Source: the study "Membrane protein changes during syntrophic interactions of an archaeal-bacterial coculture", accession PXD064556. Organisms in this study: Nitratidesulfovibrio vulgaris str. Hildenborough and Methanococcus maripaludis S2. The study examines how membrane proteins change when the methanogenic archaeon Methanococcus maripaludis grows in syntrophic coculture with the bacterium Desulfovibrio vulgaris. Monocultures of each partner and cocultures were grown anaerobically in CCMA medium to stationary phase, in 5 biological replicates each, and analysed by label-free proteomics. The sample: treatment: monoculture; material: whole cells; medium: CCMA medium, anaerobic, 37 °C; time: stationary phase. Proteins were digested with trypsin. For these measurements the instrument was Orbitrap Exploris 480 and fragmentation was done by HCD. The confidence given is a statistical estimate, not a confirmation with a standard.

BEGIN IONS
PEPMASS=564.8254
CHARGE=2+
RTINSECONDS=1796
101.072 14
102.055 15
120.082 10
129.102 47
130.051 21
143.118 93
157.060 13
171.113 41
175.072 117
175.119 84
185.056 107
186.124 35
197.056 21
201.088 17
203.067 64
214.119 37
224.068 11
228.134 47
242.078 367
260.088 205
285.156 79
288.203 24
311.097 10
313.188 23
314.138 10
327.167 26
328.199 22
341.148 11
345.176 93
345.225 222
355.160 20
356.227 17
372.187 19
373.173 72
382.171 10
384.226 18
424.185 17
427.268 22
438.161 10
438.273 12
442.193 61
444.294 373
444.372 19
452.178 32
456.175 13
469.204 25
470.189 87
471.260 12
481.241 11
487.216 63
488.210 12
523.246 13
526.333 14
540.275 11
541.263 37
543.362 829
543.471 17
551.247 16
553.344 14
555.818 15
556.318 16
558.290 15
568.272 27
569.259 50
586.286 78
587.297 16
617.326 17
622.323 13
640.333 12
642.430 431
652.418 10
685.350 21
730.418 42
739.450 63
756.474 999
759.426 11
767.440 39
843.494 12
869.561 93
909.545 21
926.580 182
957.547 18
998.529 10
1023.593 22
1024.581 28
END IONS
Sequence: DSGLNVVVGLR [near certain, 99%]
Chemical formula: C48H85N15O16; Theoretical neutral mass: 1127.6299 Da; Precursor mass error: +5.6 ppm; Matched intensity: 87%; Backbone bonds with an ion: 9 of 10; Source protein: Ketol-acid reductoisomerase (NADP(+)) (ilvC, Q6LZH4); Location: 37-47; Precursor neutral mass: 1127.636 Da
Interpreted peaks: 756.474 is y7, 543.362 is y5, 642.430 is y6, 444.294 is y4, 242.078 is b3-H2O, 345.225 is y3, 260.088 is b3, 926.580 is y9, 175.072 is a2, 185.056 is b2-H2O, 345.176 is a4, 869.561 is y8, 143.118 is int. GL-CO, 470.189 is b5-NH3, 175.119 is y1, 285.156 is int. GLN, 586.286 is b6, 373.173 is b4, 203.067 is b2, 487.216 is b5, 739.450 is y7-NH3, 569.259 is b6-NH3, 228.134 is int. LN, 171.113 is int. GL, 214.119 is int. NV, 186.124 is int. NV-CO, 568.272 is b6-H2O, 469.204 is b5-H2O, 288.203 is y2, 313.188 is int. NVV, 328.199 is y3-NH3, 427.268 is y4-NH3, 909.545 is y9-NH3, 685.350 is b7, 355.160 is b4-H2O, 372.187 is int. SGLN, 384.226 is int. GLNV, 556.318 is p-H2O(2+)+i, 555.818 is p-H2O(2+), 558.290 is a6, 526.333 is y5-NH3